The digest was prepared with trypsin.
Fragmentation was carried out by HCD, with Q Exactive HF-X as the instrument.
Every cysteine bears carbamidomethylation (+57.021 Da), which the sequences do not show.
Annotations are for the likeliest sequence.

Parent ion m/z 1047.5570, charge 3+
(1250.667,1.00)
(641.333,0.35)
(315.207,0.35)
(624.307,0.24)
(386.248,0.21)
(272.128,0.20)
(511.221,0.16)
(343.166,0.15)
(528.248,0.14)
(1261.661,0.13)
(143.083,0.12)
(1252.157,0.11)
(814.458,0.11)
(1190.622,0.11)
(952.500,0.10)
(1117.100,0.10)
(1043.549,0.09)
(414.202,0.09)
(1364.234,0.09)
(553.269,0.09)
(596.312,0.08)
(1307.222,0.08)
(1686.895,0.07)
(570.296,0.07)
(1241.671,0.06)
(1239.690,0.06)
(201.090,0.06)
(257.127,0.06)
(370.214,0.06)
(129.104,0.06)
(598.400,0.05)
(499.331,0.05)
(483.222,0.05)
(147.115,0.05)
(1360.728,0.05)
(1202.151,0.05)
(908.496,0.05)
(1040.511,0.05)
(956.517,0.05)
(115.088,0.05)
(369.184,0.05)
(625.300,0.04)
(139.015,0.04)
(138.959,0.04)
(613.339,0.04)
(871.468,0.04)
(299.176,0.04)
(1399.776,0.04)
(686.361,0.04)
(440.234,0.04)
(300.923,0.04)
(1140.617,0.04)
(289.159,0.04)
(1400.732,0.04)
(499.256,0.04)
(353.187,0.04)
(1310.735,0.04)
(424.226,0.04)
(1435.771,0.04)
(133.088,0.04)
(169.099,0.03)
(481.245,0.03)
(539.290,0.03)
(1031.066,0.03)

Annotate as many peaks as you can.
147.115 = y1 +K, 315.207 = y3 +PA, 386.248 = y4 +A, 499.331 = y5 +I, 598.400 = y6 +V, 956.517 = y9 +NED, 1043.549 = y10 +S, 1190.622 = y11 +F, 1261.661 = y12 +A, 1360.728 = y13 +V, 1686.895 = y17, 1031.066 = y20++ +VFK, 1117.100 = y22++ +GD, 1202.151 = y24++ +GL, 1250.667 = y25++ +P, 1307.222 = y26++ +L, 1364.234 = y27++ +N, 143.083 = b2 +AA, 272.128 = b3 +E, 343.166 = b4 +A, 414.202 = b5 +A, 528.248 = b6 +N, 641.333 = b7 +L, 908.496 = b10 +PGL, 129.104 = y1-H2O, 1241.671 = y25-H2O++, 511.221 = b6-NH3, 624.307 = b7-NH3, 115.088 = a2, 613.339 = a7, 169.099 = internal AP, 201.090 = internal AE, 257.127 = internal AAN, 299.176 = internal ANL, 370.214 = internal AANL, 539.290 = internal PGLGDV

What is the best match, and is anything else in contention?
1) AAEAANLPGLGDVFKGPTAVAFSNEDVIAPAK, probability 99%